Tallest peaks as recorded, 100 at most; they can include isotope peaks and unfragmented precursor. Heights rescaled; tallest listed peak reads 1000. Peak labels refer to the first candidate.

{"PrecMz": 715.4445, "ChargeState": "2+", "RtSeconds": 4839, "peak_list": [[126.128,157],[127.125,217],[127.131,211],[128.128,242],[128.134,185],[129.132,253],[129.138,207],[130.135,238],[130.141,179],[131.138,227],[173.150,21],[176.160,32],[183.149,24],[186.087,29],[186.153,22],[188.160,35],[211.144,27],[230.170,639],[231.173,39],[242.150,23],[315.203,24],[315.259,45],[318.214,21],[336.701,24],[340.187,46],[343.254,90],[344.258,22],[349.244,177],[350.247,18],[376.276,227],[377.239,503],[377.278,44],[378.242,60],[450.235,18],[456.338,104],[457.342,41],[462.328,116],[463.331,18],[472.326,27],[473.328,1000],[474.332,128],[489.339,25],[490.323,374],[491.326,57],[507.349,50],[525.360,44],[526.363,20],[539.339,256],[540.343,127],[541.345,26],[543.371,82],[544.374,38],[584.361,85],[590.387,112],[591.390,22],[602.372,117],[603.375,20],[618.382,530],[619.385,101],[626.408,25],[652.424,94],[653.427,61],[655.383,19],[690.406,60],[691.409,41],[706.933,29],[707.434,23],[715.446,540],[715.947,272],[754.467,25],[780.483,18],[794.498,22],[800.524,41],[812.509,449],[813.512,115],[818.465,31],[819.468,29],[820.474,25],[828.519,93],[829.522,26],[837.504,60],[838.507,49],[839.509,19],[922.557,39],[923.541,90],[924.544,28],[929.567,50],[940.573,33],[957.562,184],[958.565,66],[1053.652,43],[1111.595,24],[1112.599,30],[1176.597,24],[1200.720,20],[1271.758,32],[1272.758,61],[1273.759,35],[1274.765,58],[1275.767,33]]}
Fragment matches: 376.28: y1, 473.33: y2, 602.37: y3, 812.51: y5, 940.57: y6, 1053.65: y7, 377.24: b1, 490.32: b2, 618.38: b3, 828.52: b5, 957.56: b6, 584.36: y3-H2O, 794.50: y5-H2O, 922.56: y6-H2O, 923.54: y6-NH3, 349.24: a1, 462.33: a2, 590.39: a3, 800.52: a5, 929.57: a6, 706.93: precursor-NH3++, 715.45: precursor++, 183.15: int. PL-CO, 211.14: int. PL, 242.15: int. IQ, 340.19: int. PLE, 230.17: intact tag, 126.13: reporter ion, 127.13: reporter ion, 127.13: reporter ion, 128.13: reporter ion, 128.13: reporter ion, 129.13: reporter ion, 129.14: reporter ion, 130.14: reporter ion, 130.14: reporter ion, 131.14: reporter ion, 231.17: intact tag 13C, 350.25: a1 13C, 377.28: y1 13C, 378.24: b1 13C, 463.33: a2 13C, 474.33: y2 13C, 491.33: b2 13C, 591.39: a3 13C, 603.38: y3 13C, 619.39: b3 13C, 707.43: precursor-NH3++ 13C, 715.95: precursor++ 13C, 813.51: y5 13C, 829.52: b5 13C, 924.54: y6-NH3 13C, 958.57: b6 13C
Likeliest peptide: (tmt)-FIQPLEPK(tmt) (99%)
Mods: a TMT 6/10/11-plex tag on the N-terminus and a TMT 6/10/11-plex tag on K8 | Theoretical neutral mass: 1428.8746 Da | Precursor error: -0.1 ppm | Share of listed intensity explained: 81% | Source protein: Titin (sls, Q9I7U4) | Position in protein: 6843-6850 | Taxon: Drosophila melanogaster | Neutral mass: 1428.874 Da

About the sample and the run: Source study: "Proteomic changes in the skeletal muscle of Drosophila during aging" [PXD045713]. Material from Drosophila melanogaster was analysed. Experimental condition: run type: fraction series; strain: w1118; material: thorax (skeletal muscle), male; mixed conditions: age 1 week and 8 weeks; fraction: 6. Proteins were cut into peptides with trypsin. The peptide ions were fragmented by HCD; the mass spectrometer was Orbitrap Fusion.